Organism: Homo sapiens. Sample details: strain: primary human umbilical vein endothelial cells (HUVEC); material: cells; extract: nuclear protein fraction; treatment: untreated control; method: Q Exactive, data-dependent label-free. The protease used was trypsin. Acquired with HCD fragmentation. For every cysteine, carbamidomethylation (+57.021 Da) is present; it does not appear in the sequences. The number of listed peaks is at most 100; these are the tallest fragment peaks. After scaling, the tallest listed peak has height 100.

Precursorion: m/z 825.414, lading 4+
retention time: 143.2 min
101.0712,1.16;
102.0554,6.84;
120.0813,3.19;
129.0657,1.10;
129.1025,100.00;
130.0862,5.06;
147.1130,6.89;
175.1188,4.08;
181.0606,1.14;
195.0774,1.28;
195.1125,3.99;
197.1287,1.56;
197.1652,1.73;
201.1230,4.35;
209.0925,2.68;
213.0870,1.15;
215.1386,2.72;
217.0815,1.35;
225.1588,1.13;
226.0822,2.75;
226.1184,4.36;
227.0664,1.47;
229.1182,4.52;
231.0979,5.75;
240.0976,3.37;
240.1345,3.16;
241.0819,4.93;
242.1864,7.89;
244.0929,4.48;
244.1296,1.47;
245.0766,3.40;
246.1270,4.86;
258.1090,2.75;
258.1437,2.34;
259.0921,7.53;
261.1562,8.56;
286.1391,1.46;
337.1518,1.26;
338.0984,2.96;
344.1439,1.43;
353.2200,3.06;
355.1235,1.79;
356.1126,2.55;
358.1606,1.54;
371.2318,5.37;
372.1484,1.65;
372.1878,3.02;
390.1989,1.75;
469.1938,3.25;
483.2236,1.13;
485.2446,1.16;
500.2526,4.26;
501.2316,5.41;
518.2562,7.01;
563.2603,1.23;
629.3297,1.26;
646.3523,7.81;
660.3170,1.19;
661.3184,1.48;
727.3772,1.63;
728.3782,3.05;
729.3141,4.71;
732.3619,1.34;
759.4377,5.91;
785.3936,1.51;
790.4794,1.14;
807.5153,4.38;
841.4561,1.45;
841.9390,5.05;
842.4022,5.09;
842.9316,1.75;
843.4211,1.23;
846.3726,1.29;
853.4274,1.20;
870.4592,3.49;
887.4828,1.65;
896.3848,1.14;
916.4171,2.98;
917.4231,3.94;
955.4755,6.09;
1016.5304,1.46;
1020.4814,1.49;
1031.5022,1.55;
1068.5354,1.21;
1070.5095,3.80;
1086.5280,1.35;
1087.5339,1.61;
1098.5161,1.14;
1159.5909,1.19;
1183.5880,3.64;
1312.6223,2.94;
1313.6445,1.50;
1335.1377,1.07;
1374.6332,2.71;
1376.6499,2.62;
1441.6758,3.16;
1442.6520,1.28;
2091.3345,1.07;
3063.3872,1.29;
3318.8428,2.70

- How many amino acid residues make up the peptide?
  27 amino acid residues.

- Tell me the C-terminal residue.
  That is lysine (K).

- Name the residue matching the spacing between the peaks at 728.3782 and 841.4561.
  Measured gap 113.0779 versus residue mass 113.0841: a match to leucine or isoleucine (L/I).

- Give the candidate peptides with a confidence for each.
  LKEEIDLLNRDLDDIEDENEQLKQENK 0.99

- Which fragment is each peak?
  - 147.1130: y1
- 261.1562: y2
- 390.1989: y3
- 518.2562: y4
- 646.3523: y5
- 759.4377: y6
- 887.4828: y7
- 1016.5304: y8
- 1374.6332: y11
- 242.1864: b2
- 371.2318: b3
- 728.3782: b6
- 841.4561: b7
- 841.9390: b14++
- 129.1025: y1-H2O
- 130.0862: y1-NH3
- 244.1296: y2-NH3
- 372.1878: y3-H2O
- 500.2526: y4-H2O
- 501.2316: y4-NH3
- 629.3297: y5-NH3
- 870.4592: y7-NH3
- 1335.1377: y22-NH3++
- 225.1588: b2-NH3
- 353.2200: b3-H2O
- 344.1439: int(DLD)
- 358.1606: int(EID)
- 372.1484: int(NEQ)
- 101.0712: Imm-Q
- 102.0554: Imm-E

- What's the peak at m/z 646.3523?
  Ion: y5. m/z: 646.3523. Corresponds to the last 5 residues (KQENK), charge 1+.